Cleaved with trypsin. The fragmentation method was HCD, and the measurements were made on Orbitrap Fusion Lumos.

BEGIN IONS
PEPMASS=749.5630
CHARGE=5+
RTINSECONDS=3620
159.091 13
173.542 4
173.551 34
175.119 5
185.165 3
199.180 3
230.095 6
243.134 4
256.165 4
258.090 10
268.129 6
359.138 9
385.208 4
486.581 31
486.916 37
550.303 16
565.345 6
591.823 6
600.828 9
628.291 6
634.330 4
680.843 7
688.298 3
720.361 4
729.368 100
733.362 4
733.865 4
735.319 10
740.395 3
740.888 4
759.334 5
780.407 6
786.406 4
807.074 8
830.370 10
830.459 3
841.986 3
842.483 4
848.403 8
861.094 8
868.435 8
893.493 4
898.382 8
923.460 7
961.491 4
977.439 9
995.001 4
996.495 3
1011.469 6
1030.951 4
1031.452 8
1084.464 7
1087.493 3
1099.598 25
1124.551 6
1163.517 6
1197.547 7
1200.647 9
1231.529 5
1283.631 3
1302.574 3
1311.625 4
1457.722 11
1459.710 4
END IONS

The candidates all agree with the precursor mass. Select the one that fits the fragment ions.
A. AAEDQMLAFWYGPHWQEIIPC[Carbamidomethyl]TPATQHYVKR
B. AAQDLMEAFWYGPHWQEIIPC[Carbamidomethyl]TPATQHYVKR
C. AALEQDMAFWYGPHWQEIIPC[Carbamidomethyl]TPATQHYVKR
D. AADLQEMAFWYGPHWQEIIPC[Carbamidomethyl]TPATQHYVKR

C

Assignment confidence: secure
Fragment matches: 729.368 (y12^2), 486.916 (y12^3 isotope), 486.581 (y12^3), 1099.598 (y9), 550.303 (y9^2), 159.091 (imm(W)), 1457.722 (y12), 830.370 (b8), 258.090 (internal PC[Carbamidomethyl]), 359.138 (internal PC[Carbamidomethyl]T), 977.439 (b9), 600.828 (y10^2), 1200.647 (y10), 861.094 (y21^3), 1031.452 (b17^2 isotope), 680.843 (y11^2), 230.095 (internal PC[Carbamidomethyl]-CO), 628.291 (b6), 565.345 (y4), 591.823 (y10-H2O^2), 1163.517 (b10), 759.334 (b7), 175.119 (y1), 720.361 (y12-H2O^2), 243.134 (internal LE), 256.165 (b3), 1030.951 (b17^2), 385.208 (b4), 1087.493 (b18^2), 830.459 (y6)